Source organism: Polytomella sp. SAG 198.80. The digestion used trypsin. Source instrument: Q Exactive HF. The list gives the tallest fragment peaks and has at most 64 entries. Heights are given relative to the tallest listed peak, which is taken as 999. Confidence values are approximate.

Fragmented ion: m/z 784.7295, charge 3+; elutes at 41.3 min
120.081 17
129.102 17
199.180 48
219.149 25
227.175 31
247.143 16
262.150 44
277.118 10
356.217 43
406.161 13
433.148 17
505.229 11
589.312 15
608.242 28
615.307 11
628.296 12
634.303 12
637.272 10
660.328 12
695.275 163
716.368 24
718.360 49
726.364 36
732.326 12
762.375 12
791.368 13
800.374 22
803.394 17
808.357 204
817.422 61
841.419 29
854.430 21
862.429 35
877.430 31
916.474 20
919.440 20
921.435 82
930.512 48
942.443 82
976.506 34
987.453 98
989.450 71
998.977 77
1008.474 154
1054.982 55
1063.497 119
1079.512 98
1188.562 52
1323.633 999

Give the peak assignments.
imm F at 120.081; a2+ at 199.180; b2+ at 227.175; y2+ at 262.150; b3+ at 356.217; int. C(cam)SGQ at 433.148; y5+ at 608.242; y6+ at 695.275; b6+ at 716.368; y13++ at 726.364; y7+ at 808.357; y16++ at 862.429; y8+ at 921.435; y17++ at 942.443; y18++ at 998.977; y9+ at 1008.474; y19-NH3++ at 1054.982; y19++ at 1063.497; y10+ at 1079.512; y12+ at 1323.633

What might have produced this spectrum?
IIELC(cam)SGQKPFASILSC(cam)ADSR - secure, 99%

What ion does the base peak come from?
m/z 1323.633 corresponds to y12+, i.e. the last 12 residues (PFASILSCADSR), charge 1+.